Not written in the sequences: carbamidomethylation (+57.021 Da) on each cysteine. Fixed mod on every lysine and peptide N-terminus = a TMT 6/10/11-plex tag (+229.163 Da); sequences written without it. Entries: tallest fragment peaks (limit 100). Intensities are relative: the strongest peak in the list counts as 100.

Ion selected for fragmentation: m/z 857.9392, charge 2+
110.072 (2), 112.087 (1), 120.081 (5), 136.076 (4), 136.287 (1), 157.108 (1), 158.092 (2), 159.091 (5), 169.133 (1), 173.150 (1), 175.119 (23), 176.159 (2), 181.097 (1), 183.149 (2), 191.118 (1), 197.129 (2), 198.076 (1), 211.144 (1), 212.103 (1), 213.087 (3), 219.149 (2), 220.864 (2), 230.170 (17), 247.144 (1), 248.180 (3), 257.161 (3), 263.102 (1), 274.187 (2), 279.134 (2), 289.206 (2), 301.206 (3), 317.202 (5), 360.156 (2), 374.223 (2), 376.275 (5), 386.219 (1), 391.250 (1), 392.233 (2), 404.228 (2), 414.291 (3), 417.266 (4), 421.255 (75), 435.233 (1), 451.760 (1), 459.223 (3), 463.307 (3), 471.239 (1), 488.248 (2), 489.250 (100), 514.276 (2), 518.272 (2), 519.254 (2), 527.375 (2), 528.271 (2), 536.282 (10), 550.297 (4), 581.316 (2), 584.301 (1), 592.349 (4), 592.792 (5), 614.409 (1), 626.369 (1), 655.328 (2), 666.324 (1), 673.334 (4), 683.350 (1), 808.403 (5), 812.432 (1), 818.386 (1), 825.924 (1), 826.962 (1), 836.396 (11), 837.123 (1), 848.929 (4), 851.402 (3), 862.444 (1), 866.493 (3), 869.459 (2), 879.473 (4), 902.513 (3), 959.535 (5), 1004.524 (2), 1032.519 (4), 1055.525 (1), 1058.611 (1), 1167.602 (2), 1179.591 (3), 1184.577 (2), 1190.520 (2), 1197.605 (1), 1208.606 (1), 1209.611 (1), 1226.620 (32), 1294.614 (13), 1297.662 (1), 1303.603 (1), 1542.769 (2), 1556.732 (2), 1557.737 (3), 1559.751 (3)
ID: SGDPSYPVFN(deam)FVR - very high, 99%
Modifications: deamidation on N10
Calculated monoisotopic mass: 1713.8565 Da
Intensity explained: 75%
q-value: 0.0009
Observed mass: 1713.864 Da
Order taken from the database: P4-S5, P7-V8
Identified fragments:
112.087  Imm-R-NH3
120.081  Imm-F
136.076  Imm-Y
157.108  y1-H2O
158.092  y1-NH3
169.133  internal-PV-CO
175.119  y1
197.129  internal-PV
213.087  internal-DP
219.149  internal-VF-CO
230.170  tag ion
247.144  internal-VF
257.161  y2-NH3
263.102  internal-FN(deam)
274.187  y2
289.206  a1
317.202  b1
374.223  b2
404.228  y3-NH3
421.255  y3
459.223  internal-PVFN(deam)
471.239  b3-H2O
489.250  b3
518.272  y4-H2O
519.254  y4-NH3
536.282  y4
655.328  b5-H2O
666.324  y5-NH3
673.334  b5
683.350  y5
808.403  a6
818.386  b6-H2O
836.396  b6
848.929  precursor-H2O(2+)
862.444  y7-NH3
879.473  y7
1004.524  a8
1032.519  b8
1179.591  b9
1208.606  y10-H2O
1209.611  y10-H2O isotope
1226.620  y10
1294.614  b10

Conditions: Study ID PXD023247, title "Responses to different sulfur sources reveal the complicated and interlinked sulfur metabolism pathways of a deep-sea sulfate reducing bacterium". The sample under study is from Oceanidesulfovibrio marinus. Cleaved with trypsin. Mass spectrometer: Q Exactive Plus. Fragmentation method: HCD.